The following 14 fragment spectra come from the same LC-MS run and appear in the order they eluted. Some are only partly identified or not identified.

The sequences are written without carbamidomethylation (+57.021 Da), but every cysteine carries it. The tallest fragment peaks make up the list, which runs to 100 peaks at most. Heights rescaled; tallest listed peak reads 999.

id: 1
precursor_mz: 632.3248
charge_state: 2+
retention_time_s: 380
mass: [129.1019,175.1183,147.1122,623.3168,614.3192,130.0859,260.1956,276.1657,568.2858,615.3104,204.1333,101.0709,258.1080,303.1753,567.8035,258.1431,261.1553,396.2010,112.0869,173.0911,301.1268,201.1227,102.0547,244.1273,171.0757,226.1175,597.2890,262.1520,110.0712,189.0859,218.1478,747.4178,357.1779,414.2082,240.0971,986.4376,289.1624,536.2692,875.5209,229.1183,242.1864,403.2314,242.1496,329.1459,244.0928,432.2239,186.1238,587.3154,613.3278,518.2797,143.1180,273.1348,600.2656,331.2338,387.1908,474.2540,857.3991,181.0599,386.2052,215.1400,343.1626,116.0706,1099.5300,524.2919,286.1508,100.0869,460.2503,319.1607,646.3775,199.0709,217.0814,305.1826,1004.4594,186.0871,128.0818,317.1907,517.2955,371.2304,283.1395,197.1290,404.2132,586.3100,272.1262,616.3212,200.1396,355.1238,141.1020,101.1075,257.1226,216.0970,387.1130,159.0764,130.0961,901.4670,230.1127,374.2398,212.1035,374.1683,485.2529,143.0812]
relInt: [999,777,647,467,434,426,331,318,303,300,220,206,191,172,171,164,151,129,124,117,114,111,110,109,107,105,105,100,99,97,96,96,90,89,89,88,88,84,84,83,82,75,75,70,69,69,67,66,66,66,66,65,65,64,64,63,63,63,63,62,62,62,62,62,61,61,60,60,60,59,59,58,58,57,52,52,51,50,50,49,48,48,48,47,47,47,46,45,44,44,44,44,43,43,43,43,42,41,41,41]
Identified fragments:
y1 147.1122
y2 260.1956
y4 518.2797
y5 646.3775
y6 747.4178
y7 875.5209
y9(2+) 524.2919
y10(2+) 567.8035
b2 217.0814
b9 1004.4594
y1-H2O 129.1019
y1-NH3 130.0859
y2-H2O 242.1864
y3-H2O 371.2304
b2-H2O 199.0709
b6-H2O 600.2656
b6-NH3(2+) 301.1268
b8-H2O 857.3991
b9-H2O 986.4376
b10-H2O 1099.5300
a1 102.0547
a2 189.0859
precursor-H2O(2+) 623.3168
imm. K 101.1075
First choice: ESGDKTKEELK
Match confidence: 0.99
Next best: none

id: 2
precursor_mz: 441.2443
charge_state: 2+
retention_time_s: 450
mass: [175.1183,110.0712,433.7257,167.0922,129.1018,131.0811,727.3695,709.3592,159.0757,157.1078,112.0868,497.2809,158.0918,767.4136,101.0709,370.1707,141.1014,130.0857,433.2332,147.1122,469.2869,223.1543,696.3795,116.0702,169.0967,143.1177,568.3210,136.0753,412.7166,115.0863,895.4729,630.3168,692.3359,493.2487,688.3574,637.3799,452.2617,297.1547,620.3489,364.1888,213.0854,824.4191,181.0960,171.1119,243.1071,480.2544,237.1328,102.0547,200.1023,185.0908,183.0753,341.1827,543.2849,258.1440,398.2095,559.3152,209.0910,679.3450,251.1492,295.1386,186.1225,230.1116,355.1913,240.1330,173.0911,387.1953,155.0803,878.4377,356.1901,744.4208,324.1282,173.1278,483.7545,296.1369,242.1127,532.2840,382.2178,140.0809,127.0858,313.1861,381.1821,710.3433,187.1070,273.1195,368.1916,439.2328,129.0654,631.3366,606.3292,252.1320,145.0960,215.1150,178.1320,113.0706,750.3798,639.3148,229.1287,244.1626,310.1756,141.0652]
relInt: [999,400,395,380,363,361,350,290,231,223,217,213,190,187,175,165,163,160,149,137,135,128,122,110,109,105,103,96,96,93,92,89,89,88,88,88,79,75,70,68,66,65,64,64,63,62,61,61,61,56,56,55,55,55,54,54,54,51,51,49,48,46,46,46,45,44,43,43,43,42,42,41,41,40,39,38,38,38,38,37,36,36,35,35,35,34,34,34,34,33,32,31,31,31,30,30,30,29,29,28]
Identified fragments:
y1 147.1122
y5 631.3366
y6 744.4208
b2 251.1492
b4 493.2487
b5 606.3292
b6(2+) 368.1916
y1-H2O 129.1018
y1-NH3 130.0857
y2-H2O 258.1440
a2 223.1543
imm. Q 101.0709
imm. E 102.0547
imm. H 110.0712
First choice: HINQLEK
Match confidence: 0.60
Next best: none

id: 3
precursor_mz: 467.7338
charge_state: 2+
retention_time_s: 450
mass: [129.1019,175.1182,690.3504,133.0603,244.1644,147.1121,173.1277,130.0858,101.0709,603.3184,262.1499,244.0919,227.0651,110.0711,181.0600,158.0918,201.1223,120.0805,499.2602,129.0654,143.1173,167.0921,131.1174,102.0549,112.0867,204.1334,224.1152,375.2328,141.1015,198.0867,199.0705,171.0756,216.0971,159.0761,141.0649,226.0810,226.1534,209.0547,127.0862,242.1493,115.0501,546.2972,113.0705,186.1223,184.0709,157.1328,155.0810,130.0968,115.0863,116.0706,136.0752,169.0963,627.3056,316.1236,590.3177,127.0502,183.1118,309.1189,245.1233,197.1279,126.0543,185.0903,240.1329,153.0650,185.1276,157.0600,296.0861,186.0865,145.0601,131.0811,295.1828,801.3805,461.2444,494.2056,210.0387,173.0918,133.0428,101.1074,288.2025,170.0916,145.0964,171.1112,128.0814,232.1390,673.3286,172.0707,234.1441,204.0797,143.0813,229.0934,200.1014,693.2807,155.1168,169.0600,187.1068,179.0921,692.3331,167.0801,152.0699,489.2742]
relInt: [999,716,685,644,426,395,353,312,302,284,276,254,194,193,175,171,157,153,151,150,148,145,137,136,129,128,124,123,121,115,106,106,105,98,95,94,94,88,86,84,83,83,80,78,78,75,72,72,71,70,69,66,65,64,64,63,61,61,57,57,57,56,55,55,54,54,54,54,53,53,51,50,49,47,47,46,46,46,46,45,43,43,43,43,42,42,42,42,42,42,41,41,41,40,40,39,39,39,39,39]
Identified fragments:
y1 175.1182
y2 262.1499
y3 375.2328
y5 590.3177
y1-NH3 158.0918
y2-NH3 245.1233
b2-H2O 199.0705
a1 102.0549
imm. Q 101.0709
imm. R-NH3 112.0867
First choice: ESQSQISR
Match confidence: 0.50
Next best: none

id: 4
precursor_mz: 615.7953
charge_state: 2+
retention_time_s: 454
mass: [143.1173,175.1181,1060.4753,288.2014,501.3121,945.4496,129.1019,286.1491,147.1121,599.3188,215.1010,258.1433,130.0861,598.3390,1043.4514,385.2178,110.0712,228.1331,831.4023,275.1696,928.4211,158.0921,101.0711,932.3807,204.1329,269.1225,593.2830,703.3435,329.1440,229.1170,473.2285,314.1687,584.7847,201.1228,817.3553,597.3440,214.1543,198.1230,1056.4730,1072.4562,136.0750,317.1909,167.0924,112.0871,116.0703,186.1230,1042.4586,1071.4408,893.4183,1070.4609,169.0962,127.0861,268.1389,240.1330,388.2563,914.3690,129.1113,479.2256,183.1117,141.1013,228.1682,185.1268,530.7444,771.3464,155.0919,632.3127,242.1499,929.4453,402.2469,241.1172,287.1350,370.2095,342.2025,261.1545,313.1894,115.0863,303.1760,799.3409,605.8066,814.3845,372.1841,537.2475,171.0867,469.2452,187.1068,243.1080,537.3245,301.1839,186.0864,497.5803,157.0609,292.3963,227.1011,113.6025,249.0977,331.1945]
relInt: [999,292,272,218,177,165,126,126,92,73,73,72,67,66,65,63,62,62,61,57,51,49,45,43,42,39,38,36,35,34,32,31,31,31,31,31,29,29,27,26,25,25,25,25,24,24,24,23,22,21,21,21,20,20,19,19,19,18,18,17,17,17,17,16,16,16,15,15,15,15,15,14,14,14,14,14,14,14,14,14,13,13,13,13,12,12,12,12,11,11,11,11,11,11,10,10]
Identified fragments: nothing assigned
First choice: not identified

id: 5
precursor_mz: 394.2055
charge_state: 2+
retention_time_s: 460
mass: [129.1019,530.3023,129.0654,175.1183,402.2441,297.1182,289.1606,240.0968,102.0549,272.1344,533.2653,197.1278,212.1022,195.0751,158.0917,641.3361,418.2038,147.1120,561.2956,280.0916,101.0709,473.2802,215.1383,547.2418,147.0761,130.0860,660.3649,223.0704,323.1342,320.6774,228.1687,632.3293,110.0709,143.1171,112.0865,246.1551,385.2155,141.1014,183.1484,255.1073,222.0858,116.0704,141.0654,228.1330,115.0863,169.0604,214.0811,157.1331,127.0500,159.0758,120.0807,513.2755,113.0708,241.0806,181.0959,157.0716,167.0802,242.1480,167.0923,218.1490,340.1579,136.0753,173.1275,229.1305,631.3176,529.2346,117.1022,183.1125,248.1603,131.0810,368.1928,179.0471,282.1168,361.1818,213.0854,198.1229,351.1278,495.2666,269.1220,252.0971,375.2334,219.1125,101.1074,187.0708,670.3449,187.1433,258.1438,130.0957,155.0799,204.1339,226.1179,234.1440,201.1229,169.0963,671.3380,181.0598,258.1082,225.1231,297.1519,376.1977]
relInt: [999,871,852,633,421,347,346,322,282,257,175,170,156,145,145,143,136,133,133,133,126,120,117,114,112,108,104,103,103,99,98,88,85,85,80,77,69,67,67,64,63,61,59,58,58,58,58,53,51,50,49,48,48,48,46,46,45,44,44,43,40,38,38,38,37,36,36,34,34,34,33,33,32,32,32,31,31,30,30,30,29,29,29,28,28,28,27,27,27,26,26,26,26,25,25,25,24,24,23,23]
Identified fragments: nothing assigned
First choice: no reliable match

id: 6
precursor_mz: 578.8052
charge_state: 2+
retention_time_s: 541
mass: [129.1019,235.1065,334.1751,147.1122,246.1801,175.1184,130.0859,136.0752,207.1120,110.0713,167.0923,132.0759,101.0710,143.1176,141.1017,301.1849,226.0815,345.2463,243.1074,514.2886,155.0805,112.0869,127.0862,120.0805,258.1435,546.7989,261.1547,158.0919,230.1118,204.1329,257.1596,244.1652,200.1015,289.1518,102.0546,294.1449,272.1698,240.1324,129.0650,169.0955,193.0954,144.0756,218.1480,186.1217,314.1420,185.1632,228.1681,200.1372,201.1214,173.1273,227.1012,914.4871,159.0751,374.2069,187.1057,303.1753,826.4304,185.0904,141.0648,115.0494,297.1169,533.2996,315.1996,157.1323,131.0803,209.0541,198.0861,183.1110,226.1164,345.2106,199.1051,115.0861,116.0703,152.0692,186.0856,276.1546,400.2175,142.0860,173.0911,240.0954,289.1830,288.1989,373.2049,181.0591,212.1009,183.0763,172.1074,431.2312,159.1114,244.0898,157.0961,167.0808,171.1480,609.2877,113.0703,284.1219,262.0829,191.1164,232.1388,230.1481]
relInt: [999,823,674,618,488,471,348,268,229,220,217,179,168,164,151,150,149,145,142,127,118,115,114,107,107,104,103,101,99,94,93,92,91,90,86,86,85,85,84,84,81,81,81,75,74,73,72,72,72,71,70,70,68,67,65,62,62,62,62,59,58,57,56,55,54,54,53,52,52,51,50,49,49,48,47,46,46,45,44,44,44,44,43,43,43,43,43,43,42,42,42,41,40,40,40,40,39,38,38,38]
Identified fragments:
y1 147.1122
y2 218.1480
y3 289.1830
y9 914.4871
b2 243.1074
b3 314.1420
y1-H2O 129.1019
y1-NH3 130.0859
y2-H2O 200.1372
y2-NH3 201.1214
y4-NH3 400.2175
y5-NH3(2+) 257.1596
y8-NH3 826.4304
b2-NH3 226.0815
b3-NH3 297.1169
imm. Q 101.0710
First choice: NQAQANLQAAK
Match confidence: 0.70
Next best: none

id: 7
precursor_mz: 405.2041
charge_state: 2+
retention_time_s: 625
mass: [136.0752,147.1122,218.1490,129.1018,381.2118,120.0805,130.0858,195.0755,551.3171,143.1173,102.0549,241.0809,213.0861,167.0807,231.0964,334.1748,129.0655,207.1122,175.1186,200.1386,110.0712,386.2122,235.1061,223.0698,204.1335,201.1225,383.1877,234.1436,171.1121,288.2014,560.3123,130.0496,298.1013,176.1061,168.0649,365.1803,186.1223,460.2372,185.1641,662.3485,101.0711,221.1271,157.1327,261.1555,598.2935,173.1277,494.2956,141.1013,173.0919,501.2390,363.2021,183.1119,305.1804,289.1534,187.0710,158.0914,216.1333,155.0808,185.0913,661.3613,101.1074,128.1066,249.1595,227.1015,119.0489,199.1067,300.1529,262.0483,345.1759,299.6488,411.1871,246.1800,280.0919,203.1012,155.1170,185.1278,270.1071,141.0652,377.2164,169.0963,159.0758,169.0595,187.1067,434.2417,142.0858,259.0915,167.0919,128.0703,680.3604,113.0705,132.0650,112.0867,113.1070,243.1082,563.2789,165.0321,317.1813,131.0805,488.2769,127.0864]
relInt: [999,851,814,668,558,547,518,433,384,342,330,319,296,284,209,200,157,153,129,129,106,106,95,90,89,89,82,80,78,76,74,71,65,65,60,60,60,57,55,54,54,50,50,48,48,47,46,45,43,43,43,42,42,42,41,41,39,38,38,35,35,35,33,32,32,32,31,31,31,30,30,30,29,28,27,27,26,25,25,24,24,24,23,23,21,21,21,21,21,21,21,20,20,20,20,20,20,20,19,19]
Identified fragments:
y1 147.1122
y2 218.1490
y3 381.2118
y4 494.2956
y5 551.3171
y6 680.3604
b2 259.0915
y1-H2O 129.1018
y1-NH3 130.0858
y2-H2O 200.1386
y2-NH3 201.1225
y3-H2O 363.2021
y6-H2O 662.3485
b2-H2O 241.0809
b3-H2O 298.1013
b4-H2O 411.1871
a1 102.0549
a2 231.0964
int GL-CO 143.1173
int EG-CO 159.0758
int EG-H2O 169.0595
int GL 171.1121
int EG 187.0710
int YA-CO 207.1122
int YA 235.1061
int EGL 300.1529
int GLY 334.1748
imm. K 101.1074
imm. Y 136.0752
First choice: EEGLYAK
Match confidence: 0.98
Next best: none

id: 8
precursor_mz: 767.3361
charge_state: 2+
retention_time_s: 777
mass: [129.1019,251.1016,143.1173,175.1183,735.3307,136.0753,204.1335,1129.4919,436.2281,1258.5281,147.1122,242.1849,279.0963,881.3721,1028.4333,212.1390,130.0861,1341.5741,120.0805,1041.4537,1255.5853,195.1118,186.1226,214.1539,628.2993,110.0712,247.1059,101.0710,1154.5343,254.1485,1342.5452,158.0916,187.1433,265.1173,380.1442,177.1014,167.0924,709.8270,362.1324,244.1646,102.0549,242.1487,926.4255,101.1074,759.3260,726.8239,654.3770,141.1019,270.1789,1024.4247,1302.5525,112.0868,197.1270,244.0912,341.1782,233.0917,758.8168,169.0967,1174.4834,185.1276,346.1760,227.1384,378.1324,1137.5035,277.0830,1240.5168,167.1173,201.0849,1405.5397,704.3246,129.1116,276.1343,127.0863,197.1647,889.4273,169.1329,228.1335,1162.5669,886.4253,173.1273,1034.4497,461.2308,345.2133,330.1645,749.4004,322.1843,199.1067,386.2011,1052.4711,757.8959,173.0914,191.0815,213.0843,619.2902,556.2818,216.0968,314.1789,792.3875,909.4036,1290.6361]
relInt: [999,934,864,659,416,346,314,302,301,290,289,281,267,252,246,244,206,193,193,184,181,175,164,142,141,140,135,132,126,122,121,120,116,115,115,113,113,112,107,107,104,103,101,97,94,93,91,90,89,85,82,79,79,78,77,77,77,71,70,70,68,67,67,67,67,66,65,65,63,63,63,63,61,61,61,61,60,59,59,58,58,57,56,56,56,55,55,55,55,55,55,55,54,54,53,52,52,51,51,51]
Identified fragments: nothing assigned
First choice: not identified

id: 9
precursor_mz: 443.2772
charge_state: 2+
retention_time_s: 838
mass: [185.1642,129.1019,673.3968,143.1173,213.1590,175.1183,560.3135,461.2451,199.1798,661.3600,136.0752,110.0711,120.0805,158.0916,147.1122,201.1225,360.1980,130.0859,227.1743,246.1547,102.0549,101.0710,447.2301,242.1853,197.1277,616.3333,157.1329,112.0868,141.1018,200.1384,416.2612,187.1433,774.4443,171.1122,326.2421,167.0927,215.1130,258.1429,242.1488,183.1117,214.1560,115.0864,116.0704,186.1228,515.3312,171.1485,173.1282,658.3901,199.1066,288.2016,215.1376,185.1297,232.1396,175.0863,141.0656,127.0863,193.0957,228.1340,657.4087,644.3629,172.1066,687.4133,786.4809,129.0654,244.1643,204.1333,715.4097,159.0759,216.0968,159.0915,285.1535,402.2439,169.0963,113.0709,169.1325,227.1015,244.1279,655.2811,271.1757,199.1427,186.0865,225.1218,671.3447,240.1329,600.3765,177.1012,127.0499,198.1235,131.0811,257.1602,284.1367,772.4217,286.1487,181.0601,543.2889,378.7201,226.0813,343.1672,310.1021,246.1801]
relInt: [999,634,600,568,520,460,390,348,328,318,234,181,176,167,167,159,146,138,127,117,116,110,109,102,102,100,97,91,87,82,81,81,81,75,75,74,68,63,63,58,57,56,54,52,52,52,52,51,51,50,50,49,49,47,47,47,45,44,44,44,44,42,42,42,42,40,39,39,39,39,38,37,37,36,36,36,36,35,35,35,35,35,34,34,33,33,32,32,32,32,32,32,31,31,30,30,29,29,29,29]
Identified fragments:
y1 175.1183
y2 232.1396
y4 360.1980
y5 461.2451
y6 560.3135
y7 673.3968
y8 786.4809
b2 213.1590
b3 326.2421
y1-NH3 158.0916
y2-NH3 215.1130
y3-NH3 286.1487
y4-NH3 343.1672
y6-NH3 543.2889
a2 185.1642
int GAG 186.0865
int VTG-H2O 240.1329
int VTG 258.1429
imm. R-NH3 112.0868
First choice: VILVTGAGR
Match confidence: 0.95
Next best: none

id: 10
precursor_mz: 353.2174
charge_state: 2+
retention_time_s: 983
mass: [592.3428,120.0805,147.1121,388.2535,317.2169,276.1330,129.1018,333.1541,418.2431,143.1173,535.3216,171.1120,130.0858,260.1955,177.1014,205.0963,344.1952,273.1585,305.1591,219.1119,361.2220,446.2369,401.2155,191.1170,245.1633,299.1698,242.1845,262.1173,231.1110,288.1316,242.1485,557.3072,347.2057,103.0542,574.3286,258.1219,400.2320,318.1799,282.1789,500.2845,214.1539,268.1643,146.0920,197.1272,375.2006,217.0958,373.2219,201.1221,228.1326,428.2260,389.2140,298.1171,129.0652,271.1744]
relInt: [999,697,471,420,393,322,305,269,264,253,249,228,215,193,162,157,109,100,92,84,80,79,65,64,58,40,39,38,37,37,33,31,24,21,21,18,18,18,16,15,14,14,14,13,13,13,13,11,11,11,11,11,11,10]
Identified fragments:
y1 147.1121
y2 260.1955
y3 317.2169
y4 388.2535
y5 535.3216
y5(2+) 268.1643
y6 592.3428
b2 171.1120
b3 318.1799
b4 389.2140
b5 446.2369
y1-H2O 129.1018
y1-NH3 130.0858
y2-H2O 242.1845
b5-H2O 428.2260
a2 143.1173
a4 361.2220
a5 418.2431
int AG 129.0652
int GF-CO 177.1014
int FA-CO 191.1170
int GF 205.0963
int FA 219.1119
int AGL 242.1485
int GFA 276.1330
int GFAG 333.1541
imm. F 120.0805
First choice: LGFAGLK
Match confidence: 0.90
Next best: none

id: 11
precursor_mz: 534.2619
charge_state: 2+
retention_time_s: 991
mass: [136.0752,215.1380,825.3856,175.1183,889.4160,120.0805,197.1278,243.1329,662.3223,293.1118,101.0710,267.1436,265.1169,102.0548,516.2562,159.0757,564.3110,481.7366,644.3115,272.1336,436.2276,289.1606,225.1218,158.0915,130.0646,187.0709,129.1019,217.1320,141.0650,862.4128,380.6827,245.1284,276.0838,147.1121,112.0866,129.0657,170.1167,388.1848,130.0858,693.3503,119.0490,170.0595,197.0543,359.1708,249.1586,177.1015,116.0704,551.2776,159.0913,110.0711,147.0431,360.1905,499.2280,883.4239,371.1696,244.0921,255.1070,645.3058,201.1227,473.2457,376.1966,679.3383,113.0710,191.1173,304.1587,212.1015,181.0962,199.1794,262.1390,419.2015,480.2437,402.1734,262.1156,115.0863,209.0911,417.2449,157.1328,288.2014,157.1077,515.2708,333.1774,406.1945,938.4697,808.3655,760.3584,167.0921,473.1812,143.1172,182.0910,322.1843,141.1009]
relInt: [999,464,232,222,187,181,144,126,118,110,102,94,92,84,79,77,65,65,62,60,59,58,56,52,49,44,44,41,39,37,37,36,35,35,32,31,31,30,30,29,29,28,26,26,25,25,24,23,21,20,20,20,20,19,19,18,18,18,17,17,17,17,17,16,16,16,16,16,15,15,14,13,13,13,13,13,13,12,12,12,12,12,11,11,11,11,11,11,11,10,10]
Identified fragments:
y1 175.1183
y2 289.1606
y3 436.2276
y4(2+) 267.1436
y5 662.3223
y6 825.3856
y7 938.4697
b2 243.1329
b3 406.1945
y1-H2O 157.1077
y1-NH3 158.0915
y2-NH3 272.1336
y3-NH3 419.2015
y4-H2O 515.2708
y4-NH3 516.2562
y5-H2O 644.3115
y6-NH3 808.3655
b2-H2O 225.1218
b3-H2O 388.1848
a1 102.0548
a2 215.1380
int PF-CO 217.1320
int PF 245.1284
int FN 262.1156
int YE-CO 265.1169
int YE 293.1118
int PFN 359.1708
imm. R-NH3 112.0866
imm. F 120.0805
imm. Y 136.0752
First choice: ELYEPFNR
Match confidence: 0.98
Next best: none

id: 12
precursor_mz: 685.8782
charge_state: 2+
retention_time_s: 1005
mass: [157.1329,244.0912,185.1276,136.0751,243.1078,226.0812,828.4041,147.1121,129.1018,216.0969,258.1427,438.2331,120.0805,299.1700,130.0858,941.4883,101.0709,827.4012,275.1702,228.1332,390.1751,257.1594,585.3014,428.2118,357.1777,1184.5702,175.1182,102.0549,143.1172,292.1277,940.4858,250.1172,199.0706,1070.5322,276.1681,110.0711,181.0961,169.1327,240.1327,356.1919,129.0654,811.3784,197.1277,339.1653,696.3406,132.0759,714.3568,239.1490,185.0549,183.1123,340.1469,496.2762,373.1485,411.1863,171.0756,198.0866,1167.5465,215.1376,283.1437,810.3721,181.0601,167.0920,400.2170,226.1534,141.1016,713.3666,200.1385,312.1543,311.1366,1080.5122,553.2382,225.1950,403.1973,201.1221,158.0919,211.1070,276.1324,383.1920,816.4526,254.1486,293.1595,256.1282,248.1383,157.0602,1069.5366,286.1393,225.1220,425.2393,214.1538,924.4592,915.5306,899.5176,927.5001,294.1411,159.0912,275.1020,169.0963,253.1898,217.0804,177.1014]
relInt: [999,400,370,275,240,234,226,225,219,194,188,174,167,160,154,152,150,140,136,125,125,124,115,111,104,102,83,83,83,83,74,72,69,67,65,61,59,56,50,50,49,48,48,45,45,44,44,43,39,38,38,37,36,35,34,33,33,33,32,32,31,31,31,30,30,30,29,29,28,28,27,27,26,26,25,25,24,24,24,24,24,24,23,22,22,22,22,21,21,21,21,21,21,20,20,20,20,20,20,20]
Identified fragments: nothing assigned
First choice: no peptide assigned

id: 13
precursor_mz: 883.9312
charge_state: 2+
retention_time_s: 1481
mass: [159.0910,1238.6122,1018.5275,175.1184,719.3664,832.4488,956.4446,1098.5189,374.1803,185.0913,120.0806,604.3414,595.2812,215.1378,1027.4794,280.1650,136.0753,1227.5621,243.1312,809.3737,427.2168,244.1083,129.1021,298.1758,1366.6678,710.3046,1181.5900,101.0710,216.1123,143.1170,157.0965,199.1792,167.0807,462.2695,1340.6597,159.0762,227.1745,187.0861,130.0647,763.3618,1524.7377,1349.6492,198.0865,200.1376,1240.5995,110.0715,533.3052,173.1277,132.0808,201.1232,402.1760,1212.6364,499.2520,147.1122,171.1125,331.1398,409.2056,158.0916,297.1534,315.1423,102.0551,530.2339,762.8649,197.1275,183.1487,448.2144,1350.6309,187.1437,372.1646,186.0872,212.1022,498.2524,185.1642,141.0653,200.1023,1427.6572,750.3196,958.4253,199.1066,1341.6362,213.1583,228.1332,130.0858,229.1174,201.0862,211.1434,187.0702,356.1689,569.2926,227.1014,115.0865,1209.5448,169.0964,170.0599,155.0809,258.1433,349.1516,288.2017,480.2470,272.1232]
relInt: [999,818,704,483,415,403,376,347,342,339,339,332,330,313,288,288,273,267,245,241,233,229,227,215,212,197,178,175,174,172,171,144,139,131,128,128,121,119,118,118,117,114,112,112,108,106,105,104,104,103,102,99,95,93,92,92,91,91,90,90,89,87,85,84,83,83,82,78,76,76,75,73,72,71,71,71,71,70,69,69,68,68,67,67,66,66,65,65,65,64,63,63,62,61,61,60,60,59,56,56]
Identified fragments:
y1 175.1184
y4 448.2144
y5 595.2812
y6 710.3046
y7 809.3737
y8 956.4446
y9 1027.4794
y10 1098.5189
y11 1227.5621
y12 1340.6597
y13 1427.6572
y14 1524.7377
y14(2+) 762.8649
b2 243.1312
b4 427.2168
y1-NH3 158.0916
y11-H2O 1209.5448
b4-H2O 409.2056
a2 215.1378
int EAA 272.1232
int PSL-H2O 280.1650
int PSL 298.1758
int PSLEA 498.2524
int PSLEAA 569.2926
imm. E 102.0551
imm. F 120.0806
y14(2+)+i 763.3618
First choice: IEPSLEAAFVDFGSER
Match confidence: 0.65
Next best: IEPSLEAAFVDYGAER (confidence 0.30)
The fragments do not clearly separate these candidates.

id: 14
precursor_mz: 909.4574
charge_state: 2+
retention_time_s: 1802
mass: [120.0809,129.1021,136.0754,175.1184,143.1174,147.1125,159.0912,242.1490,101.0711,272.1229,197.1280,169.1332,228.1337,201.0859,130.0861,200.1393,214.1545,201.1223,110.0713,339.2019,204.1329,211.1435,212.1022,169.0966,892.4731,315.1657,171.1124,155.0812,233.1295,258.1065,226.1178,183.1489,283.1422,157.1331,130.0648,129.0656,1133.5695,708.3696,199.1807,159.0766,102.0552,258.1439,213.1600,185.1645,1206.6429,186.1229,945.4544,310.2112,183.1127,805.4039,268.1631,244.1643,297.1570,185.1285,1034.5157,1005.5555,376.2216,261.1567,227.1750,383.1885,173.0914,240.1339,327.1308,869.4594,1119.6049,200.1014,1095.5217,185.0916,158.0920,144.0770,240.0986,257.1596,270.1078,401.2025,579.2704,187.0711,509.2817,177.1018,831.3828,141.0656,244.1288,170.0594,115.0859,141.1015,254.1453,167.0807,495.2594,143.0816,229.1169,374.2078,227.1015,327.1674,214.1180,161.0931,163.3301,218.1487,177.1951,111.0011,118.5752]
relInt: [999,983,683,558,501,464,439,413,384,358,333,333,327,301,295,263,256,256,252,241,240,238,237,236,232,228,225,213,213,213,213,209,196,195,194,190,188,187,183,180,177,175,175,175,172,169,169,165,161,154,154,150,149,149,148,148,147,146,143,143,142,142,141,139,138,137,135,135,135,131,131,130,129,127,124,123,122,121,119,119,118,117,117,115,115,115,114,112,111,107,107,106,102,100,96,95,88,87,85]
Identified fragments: nothing assigned
First choice: unassigned

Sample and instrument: Peptides were generated by digestion with trypsin. Mass spectrometer: Q Exactive HF. Fragmentation method: HCD.